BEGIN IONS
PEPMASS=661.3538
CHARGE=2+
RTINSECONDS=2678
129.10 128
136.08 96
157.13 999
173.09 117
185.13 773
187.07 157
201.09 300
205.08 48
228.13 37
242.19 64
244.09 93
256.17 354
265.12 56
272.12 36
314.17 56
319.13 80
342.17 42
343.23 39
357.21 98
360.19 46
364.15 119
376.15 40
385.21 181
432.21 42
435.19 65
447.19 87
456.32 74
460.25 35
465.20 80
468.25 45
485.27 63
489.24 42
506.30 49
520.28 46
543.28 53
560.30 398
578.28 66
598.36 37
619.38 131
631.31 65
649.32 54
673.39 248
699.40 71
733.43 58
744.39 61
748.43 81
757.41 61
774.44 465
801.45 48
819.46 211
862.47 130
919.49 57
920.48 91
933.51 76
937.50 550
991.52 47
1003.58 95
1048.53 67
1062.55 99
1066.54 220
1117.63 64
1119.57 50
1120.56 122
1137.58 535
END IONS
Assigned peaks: [(157.13, "a2"), (185.13, "b2"), (937.50, "y8"), (1137.58, "y10"), (774.44, "y7"), (560.30, "y5"), (256.17, "b3"), (201.09, "internal AE"), (673.39, "y6"), (1066.54, "y9"), (385.21, "b4"), (187.07, "y2-H2O"), (1120.56, "y10-NH3"), (364.15, "internal AEY"), (173.09, "internal AE-CO"), (357.21, "a4"), (136.08, "imm Y"), (1003.58, "b9"), (244.09, "internal NE"), (920.48, "y8-NH3"), (465.20, "internal AEYT"), (319.13, "y3"), (456.32, "internal TIKI"), (1048.53, "y9-H2O"), (631.31, "b6-H2O"), (242.19, "internal IK"), (1117.63, "b10"), (485.27, "internal KINE"), (744.39, "b7-H2O"), (757.41, "y7-NH3"), (919.49, "y8-H2O"), (265.12, "internal YT"), (314.17, "internal IAE"), (649.32, "b6"), (543.28, "y5-NH3"), (1119.57, "y10-H2O"), (506.30, "internal YTIK"), (205.08, "y2"), (432.21, "y4"), (343.23, "internal TIK"), (228.13, "internal IN"), (460.25, "y8-H2O^2")]
ID: AIAEYTIKINEG [99%]
PTMs: none; Molecular formula: C59H96N14O20; Calculated monoisotopic mass: 1320.6925 Da; Error: +0.4 ppm; Backbone bonds with an ion: 9 of 11; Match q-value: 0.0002

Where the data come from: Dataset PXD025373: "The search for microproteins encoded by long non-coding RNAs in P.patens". The sample originates from Physcomitrium patens. Experimental condition: material: gametophore; extract: endogenous peptides. Keep in mind that nobody digested this sample with a protease before measuring it. Fragmentation by HCD; spectra measured on Q Exactive HF.